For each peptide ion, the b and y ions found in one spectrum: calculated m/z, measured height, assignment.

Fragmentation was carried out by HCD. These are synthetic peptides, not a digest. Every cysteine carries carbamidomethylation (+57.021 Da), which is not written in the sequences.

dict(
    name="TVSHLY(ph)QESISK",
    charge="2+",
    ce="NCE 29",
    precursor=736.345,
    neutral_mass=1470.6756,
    peaks={147.113: (12, "y1"), 201.123: (10, "b2"), 234.145: (41, "y2"), 288.155: (2, "b3"), 347.229: (5, "y3"), 425.214: (10, "b4"), 434.261: (11, "y4"), 519.718: (2, "b8++"), 538.298: (10, "b5"), 563.234: (4, "b9++"), 592.771: (36, "y9++"), 636.287: (100, "y10++"), 663.292: (2, "b11++"), 685.821: (6, "y11++"), 691.362: (2, "y6"), 781.328: (5, "b6"), 909.387: (5, "b7"), 934.392: (23, "y7"), 1038.429: (13, "b8"), 1047.476: (24, "y8"), 1125.461: (12, "b9"), 1184.535: (7, "y9"), 1238.545: (6, "b10"), 1271.567: (14, "y10"), 1325.577: (5, "b11")}
)

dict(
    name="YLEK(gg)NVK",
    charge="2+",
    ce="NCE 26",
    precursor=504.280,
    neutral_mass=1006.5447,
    peaks={147.113: (9, "y1"), 246.181: (2, "y2"), 277.155: (24, "b2"), 360.224: (7, "y3"), 366.206: (2, "y5++"), 406.197: (4, "b3"), 422.748: (12, "y6++"), 602.362: (18, "y4"), 648.335: (3, "b4"), 731.405: (100, "y5"), 762.378: (2, "b5"), 844.489: (26, "y6"), 861.446: (6, "b6")}
)

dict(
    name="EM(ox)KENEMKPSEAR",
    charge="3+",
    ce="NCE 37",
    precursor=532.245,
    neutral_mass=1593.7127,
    peaks={175.119: (10, "y1"), 246.156: (20, "y2"), 277.085: (3, "b2"), 280.145: (14, "y5++"), 344.193: (3, "y6++"), 375.199: (3, "y3"), 462.231: (16, "y4"), 559.283: (100, "y5"), 595.777: (5, "y10++"), 659.825: (5, "y11++"), 687.378: (11, "y6"), 818.419: (4, "y7"), 1061.504: (3, "y9")}
)

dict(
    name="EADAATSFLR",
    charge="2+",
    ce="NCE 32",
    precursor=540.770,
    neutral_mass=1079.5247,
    peaks={175.119: (14, "y1"), 201.087: (10, "b2"), 288.203: (7, "y2"), 316.114: (9, "b3"), 387.151: (2, "b4"), 435.271: (11, "y3"), 522.303: (37, "y4"), 623.351: (100, "y5"), 694.388: (79, "y6"), 765.425: (32, "y7"), 880.452: (52, "y8"), 951.489: (5, "y9")}
)

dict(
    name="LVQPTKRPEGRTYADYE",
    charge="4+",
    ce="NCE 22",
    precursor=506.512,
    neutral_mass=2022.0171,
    peaks={148.060: (32, "y1"), 213.160: (4, "b2"), 311.124: (4, "y2"), 341.218: (3, "b3"), 533.298: (3, "b14+++"), 571.641: (86, "b15+++"), 625.995: (100, "b16+++"), 637.318: (1, "y16+++"), 856.958: (3, "b15++")}
)

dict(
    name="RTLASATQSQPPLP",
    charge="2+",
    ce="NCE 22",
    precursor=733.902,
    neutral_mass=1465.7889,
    peaks={326.207: (2, "y3"), 423.260: (100, "y4"), 442.277: (2, "b4"), 522.775: (5, "b10++"), 529.309: (1, "b5"), 551.319: (2, "y5"), 571.302: (15, "b11++"), 600.346: (3, "b6"), 619.828: (16, "b12++"), 676.370: (51, "b13++"), 701.394: (2, "b7"), 829.453: (4, "b8"), 916.485: (3, "b9"), 1044.543: (100, "b10"), 1351.733: (4, "b13")}
)

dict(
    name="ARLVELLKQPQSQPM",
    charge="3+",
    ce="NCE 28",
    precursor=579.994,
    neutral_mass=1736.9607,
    peaks={150.058: (3, "y1"), 247.111: (100, "y2"), 440.298: (3, "b4"), 526.335: (4, "b9++"), 569.341: (7, "b5"), 574.861: (2, "b10++"), 638.890: (10, "b11++"), 682.425: (16, "b6"), 687.313: (1, "y6"), 746.436: (37, "b13++"), 795.509: (21, "b7"), 923.604: (3, "b8"), 943.467: (1, "y8"), 1051.662: (3, "b9")}
)

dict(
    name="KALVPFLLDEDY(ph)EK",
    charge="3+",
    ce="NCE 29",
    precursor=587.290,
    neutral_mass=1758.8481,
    peaks={147.113: (6, "y1"), 255.176: (6, "b5++"), 412.292: (30, "b4"), 496.186: (13, "y7++"), 509.345: (14, "b5"), 519.185: (15, "y3"), 634.212: (27, "y4"), 656.413: (88, "b6"), 674.789: (13, "y10++"), 763.255: (29, "y5"), 769.497: (78, "b7"), 878.282: (100, "y6"), 882.581: (7, "b8"), 991.366: (50, "y7"), 1104.450: (9, "y8")}
)

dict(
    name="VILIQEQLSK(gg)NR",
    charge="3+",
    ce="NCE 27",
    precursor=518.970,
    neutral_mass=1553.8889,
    peaks={175.119: (5, "y1"), 213.160: (68, "b2"), 289.162: (15, "y2"), 309.670: (3, "y4++"), 326.244: (16, "b3"), 366.212: (3, "y5++"), 494.762: (2, "y7++"), 531.300: (18, "y3"), 558.791: (45, "y8++"), 567.386: (2, "b5"), 615.333: (52, "y9++"), 618.332: (73, "y4"), 671.875: (100, "y10++"), 728.418: (16, "y11++"), 731.416: (44, "y5"), 824.488: (2, "b7"), 859.474: (30, "y6"), 988.517: (43, "y7"), 1116.576: (30, "y8")}
)

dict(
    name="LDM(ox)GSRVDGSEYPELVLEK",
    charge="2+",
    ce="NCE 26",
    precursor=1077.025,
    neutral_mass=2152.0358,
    peaks={276.155: (20, "y2"), 389.239: (60, "y3"), 488.308: (20, "y4"), 776.833: (40, "b14++"), 827.487: (40, "y7"), 833.375: (60, "b15++"), 882.909: (40, "b16++"), 890.404: (40, "b8"), 962.970: (100, "y17++"), 1163.500: (20, "b11"), 1263.647: (40, "y11"), 1326.563: (60, "b12"), 1764.811: (20, "b16")}
)

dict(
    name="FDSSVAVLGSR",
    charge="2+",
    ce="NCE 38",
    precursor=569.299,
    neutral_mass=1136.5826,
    peaks={175.119: (15, "y1"), 262.151: (4, "y2"), 263.103: (53, "b2"), 319.172: (25, "y3"), 350.135: (8, "b3"), 432.257: (36, "y4"), 437.167: (2, "b4"), 531.325: (35, "y5"), 602.362: (100, "y6"), 701.430: (31, "y7"), 788.462: (23, "y8"), 875.495: (51, "y9"), 990.521: (18, "y10")}
)